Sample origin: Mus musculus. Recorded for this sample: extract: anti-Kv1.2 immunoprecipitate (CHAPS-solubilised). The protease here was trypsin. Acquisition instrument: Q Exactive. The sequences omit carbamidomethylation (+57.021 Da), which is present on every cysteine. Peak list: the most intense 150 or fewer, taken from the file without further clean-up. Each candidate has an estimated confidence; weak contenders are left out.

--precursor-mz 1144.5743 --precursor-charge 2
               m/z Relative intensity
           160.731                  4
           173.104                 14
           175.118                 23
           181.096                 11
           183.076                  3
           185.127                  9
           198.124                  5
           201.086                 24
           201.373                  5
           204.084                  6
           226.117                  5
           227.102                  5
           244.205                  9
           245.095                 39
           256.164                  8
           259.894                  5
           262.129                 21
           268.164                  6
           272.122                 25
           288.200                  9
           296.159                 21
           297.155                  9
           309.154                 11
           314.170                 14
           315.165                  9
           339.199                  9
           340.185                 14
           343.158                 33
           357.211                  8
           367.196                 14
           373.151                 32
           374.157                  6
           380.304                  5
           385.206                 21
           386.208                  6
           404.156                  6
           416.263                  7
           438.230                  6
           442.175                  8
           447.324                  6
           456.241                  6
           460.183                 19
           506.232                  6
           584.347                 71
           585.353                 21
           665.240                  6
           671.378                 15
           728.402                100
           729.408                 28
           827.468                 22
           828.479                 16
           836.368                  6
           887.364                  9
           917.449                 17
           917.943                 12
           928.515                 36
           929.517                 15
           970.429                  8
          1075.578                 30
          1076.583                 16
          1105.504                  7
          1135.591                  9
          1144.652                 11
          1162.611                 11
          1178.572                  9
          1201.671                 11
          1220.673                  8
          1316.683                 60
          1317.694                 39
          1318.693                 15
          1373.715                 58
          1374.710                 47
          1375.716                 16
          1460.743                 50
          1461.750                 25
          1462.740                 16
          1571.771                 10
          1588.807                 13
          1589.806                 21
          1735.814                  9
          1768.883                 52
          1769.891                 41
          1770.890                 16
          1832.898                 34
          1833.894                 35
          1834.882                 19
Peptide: EALAAPM[+15.9949]QSGPGSFTVGSPAQLR
Conf.: 0.99
Calculated monoisotopic mass: 2287.1267 Da
Error: +3.2 ppm
Matched intensity: 77%
From protein: Serine/threonine-protein kinase WNK2 (Wnk2, Q3UH66)
Organism: Mus musculus
Matched peaks: 175.12 y1, 183.08 b2-H2O, 185.13 internal-AL, 201.09 b2, 245.10 internal-PM[+15.9949], 256.16 internal-ALA, 288.20 y2, 296.16 b3-H2O, 297.16 internal-PAQ, 314.17 b3, 357.21 a4, 367.20 b4-H2O, 373.15 internal-PM[+15.9949]Q, 374.16 internal-PM[+15.9949]Q 13C, 385.21 b4, 386.21 b4 13C, 416.26 y3, 438.23 b5-H2O, 456.24 b5, 460.18 internal-PM[+15.9949]QS, 584.35 y5, 585.35 y5 13C, 671.38 y6, 728.40 y7, 729.41 y7 13C, 827.47 y8, 828.48 y8 13C, 928.52 y9, 929.52 y9 13C, 1075.58 y10, 1076.58 y10 13C, 1162.61 y11, 1316.68 y13, 1317.69 y13 13C, 1318.69 y13 13C2, 1373.72 y14, 1374.71 y14 13C, 1375.72 y14 13C2, 1460.74 y15, 1461.75 y15 13C, 1571.77 y16-NH3, 1588.81 y16, 1589.81 y16 13C, 1735.81 y17, 1768.88 y18-CH4SO, 1769.89 y18-CH4SO 13C, 1770.89 y18-CH4SO 13C2, 1832.90 y18, 1833.89 y18 13C, 1834.88 y18 13C2